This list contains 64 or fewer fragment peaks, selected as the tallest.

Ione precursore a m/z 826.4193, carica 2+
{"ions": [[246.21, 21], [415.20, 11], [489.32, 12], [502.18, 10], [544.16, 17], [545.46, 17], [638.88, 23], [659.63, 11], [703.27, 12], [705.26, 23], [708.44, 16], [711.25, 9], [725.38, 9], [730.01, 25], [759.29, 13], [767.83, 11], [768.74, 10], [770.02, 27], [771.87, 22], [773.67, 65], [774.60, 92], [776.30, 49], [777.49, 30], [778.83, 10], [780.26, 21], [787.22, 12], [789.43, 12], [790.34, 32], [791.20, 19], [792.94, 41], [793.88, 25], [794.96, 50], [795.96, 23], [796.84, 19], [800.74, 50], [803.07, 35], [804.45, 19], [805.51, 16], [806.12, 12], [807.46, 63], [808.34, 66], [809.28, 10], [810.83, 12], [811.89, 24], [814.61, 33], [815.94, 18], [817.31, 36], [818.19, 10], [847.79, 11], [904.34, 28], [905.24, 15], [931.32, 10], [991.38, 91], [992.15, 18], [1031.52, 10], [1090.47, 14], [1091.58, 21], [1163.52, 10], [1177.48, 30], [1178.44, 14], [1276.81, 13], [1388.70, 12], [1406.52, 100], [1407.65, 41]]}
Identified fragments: y(2) at 246.21, y(4) at 489.32, y(6) at 705.26, y(7) at 776.30, y(9) at 904.34, y(10) at 991.38, y(11) at 1090.47, y(12) at 1177.48, y(13)^2 at 638.88, y(14)^2 at 703.27, b(12) at 1163.52, b(14) at 1406.52, y(7)-17 at 759.29, b(5)-18 at 544.16, b(8)-18 at 787.22, prec-18^2 at 817.31, y(7) iso1 at 777.49, y(9) iso1 at 905.24, y(12) iso1 at 1178.44, b(14) iso1 at 1407.65
Assignment: FVEVSVSGAATDKDAR
Match confidence: 99%
Theoretical neutral mass: 1650.8213 Da | Mass error: +1.7 ppm | Bonds covered: 10 of 15 | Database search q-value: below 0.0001 | Source protein: Arginine biosynthesis bifunctional protein ArgJ (argJ, A0AAC9W4S9) | Protein positions: 284-299 | Protein's organism: Eubacterium limosum | Residues the ladder does not order: F1-V2, G8-A9, T11-D12, K13-D14, A15-R16

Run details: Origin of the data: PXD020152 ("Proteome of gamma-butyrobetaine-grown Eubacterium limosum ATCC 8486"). This sample is of Eubacterium limosum origin. The digest was prepared with trypsin. Run on Orbitrap Fusion. Fragment m/z values are accurate only to about 0.5.